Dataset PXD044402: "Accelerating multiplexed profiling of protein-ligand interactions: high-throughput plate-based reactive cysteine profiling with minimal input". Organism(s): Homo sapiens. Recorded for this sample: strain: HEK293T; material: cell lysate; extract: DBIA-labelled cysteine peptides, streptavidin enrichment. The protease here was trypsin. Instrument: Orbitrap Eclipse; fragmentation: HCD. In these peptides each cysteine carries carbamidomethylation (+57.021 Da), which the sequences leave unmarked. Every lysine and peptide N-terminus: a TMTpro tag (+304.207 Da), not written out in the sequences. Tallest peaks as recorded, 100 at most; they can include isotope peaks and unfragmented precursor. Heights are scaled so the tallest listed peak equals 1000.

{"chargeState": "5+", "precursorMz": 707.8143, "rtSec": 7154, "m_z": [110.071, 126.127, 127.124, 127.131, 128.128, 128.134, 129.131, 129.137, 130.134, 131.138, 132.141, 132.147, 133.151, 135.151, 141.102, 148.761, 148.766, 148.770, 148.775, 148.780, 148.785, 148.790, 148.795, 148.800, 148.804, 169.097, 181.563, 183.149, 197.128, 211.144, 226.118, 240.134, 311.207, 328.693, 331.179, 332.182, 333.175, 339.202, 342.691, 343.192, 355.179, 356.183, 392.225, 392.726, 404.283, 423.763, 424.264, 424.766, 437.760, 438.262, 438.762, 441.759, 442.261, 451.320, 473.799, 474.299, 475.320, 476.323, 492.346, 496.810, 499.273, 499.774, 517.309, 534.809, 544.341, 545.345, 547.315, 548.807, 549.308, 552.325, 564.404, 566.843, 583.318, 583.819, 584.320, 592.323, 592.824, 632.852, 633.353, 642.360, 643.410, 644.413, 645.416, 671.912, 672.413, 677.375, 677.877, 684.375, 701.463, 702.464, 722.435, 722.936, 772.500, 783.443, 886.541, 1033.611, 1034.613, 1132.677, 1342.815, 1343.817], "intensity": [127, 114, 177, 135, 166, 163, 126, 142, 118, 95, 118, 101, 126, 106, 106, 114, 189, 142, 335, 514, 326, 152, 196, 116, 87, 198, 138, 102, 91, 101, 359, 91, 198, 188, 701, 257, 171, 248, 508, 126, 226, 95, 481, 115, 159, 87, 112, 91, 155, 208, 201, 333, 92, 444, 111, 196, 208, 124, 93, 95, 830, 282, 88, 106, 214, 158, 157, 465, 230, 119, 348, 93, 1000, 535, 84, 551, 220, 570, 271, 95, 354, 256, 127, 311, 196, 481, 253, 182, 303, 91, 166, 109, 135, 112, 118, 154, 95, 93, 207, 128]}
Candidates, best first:
- QNHVVDVSVAVSTPAGLITPIVFNAHIK - firm, 99%
Formula: C149[13C]14H266N38[15N]4O44 | Calculated monoisotopic mass: 3534.0219 Da | Explained intensity: 65% | Cleavages seen: 17 of 27 | From protein: Dihydrolipoyllysine-residue acetyltransferase component of pyruvate dehydrogenase complex, mitochondrial (DLAT, P10515) | Location: 505-532 | Taxon: Homo sapiens | Observed mass: 3534.035 Da
Peak identities: 110.071 -> Imm-H; 126.127 -> tag reporter; 127.124 -> tag reporter; 127.131 -> tag reporter; 128.128 -> tag reporter; 128.134 -> tag reporter; 129.131 -> tag reporter; 129.137 -> tag reporter; 130.134 -> tag reporter; 131.138 -> tag reporter; 132.141 -> tag reporter; 132.147 -> tag reporter; 133.151 -> tag reporter; 135.151 -> tag reporter; 141.102 -> internal PA-CO; 169.097 -> internal PA; 183.149 -> internal PI-CO; 211.144 -> internal PI; 226.118 -> internal PAG; 339.202 -> internal PAGL; 342.691 -> b3++; 343.192 -> b3++ 13C; 392.225 -> b4++; 392.726 -> b4++ 13C; 441.759 -> b5++; 442.261 -> b5++ 13C; 451.320 -> y1; 499.273 -> b6++; 499.774 -> b6++ 13C; 517.309 -> y6++; 547.315 -> b2; 548.807 -> b7++; 549.308 -> b7++ 13C; 564.404 -> y2; 566.843 -> y7++; 583.318 -> b8-H2O++; 583.819 -> b8-H2O++ 13C; 584.320 -> b8-H2O++ 13C2; 592.323 -> b8++; 592.824 -> b8++ 13C; 632.852 -> b9-H2O++; 633.353 -> b9-H2O++ 13C; 642.360 -> internal PIVFNA; 671.912 -> y9++; 672.413 -> y9++ 13C; 677.375 -> b10++; 677.877 -> b10++ 13C; 684.375 -> b3; 701.463 -> y3; 702.464 -> y3 13C; 722.435 -> y10++; 722.936 -> y10++ 13C; 772.500 -> y4; 783.443 -> b4; 886.541 -> y5; 1033.611 -> y6; 1034.613 -> y6 13C; 1132.677 -> y7; 1342.815 -> y9; 1343.817 -> y9 13C